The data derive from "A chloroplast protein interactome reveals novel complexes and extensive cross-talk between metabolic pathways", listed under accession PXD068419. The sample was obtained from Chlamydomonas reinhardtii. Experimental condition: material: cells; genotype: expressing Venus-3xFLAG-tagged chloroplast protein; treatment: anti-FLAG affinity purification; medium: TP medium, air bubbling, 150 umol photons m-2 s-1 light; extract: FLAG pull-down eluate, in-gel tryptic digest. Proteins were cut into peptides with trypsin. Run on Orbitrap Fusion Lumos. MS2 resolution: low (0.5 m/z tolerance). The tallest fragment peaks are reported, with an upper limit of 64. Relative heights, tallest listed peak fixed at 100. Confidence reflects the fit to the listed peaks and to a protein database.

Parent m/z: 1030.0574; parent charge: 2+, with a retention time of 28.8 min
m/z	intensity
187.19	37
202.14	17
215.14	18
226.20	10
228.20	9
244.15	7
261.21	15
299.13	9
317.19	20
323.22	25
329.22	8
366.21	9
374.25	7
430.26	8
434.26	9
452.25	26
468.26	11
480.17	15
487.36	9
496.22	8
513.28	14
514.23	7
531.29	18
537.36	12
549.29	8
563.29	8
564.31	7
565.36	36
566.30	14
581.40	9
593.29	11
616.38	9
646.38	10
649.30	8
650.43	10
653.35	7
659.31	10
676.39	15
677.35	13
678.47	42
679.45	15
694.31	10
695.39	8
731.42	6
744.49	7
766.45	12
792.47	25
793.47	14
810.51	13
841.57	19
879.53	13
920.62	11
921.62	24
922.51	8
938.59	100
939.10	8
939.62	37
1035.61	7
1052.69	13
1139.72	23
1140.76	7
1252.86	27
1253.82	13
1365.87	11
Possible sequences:
1) TLNSDYILSNPPKEILNK (99%)
Elemental formula: C92H151N23O30; Precursor error: +0.3 ppm; Share of listed intensity explained: 45%; Bonds covered: 14 of 17; Protein: Small ribosomal subunit protein uS2c (rps2, A0A218N8X3); Species: Chlamydomonas reinhardtii
Peak labels: 261.21 = y2 +NK, 374.25 = y3 +L, 487.36 = y4 +I, 616.38 = y5 +E, 744.49 = y6 +K, 841.57 = y7 +P, 938.59 = y8 +P, 1052.69 = y9 +N, 1139.72 = y10 +S, 1252.86 = y11 +L, 1365.87 = y12 +I, 215.14 = b2 +TL, 329.22 = b3 +N, 531.29 = b5 +SD, 694.31 = b6 +Y, 244.15 = y2-NH3, 921.62 = y8-NH3, 1035.61 = y9-NH3, 513.28 = b5-H2O, 676.39 = b6-H2O, 187.19 = a2, 920.62 = y8-H2O or b8, 922.51 = y8-NH3 iso1, 1140.76 = y10 iso1, 1253.82 = y11 iso1